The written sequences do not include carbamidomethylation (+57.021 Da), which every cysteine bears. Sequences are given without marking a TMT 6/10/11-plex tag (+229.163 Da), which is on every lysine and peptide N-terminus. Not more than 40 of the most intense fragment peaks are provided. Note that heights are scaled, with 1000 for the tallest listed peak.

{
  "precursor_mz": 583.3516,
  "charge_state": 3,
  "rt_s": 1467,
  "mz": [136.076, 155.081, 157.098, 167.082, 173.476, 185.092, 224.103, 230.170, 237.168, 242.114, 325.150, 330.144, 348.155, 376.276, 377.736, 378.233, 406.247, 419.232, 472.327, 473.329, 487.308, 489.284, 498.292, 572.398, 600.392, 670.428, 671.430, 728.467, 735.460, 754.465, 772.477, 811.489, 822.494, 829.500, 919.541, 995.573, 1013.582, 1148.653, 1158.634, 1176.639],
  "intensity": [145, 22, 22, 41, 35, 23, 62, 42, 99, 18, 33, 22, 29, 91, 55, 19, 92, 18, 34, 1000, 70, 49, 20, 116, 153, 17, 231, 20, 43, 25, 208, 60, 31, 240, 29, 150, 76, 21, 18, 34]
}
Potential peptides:
#1 VSALATGPSYVPK [very strong, 99%]
Theoretical neutral mass: 1747.0286 Da | Neutral mass: 1747.033 Da
Assigned peaks:
mz,ion
136.08,Y immonium
155.08,int GP
157.10,int PS-CO
167.08,int PS-H2O
185.09,int PS
224.10,int GPS-H2O
230.17,cleaved tag
237.17,y2++
242.11,int GPS
330.14,int PSY-H2O
348.16,int PSY
376.28,y1+
473.33,y2+
487.31,b3+
572.40,y3+
600.39,b4+
671.43,b5+
735.46,y4+
754.47,b6-H2O+
772.48,b6+
811.49,b7-H2O+
822.49,y5+
829.50,b7+
919.54,y6+
995.57,b9-H2O+
1013.58,b9+
1148.65,y9+
1158.63,b10-H2O+
1176.64,b10+

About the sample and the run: The biological material was derived from Chlamydomonas reinhardtii. Sample details: material: extracellular vesicles from culture medium. The protease used was trypsin. For these measurements the instrument was Orbitrap Fusion and fragmentation was done by HCD.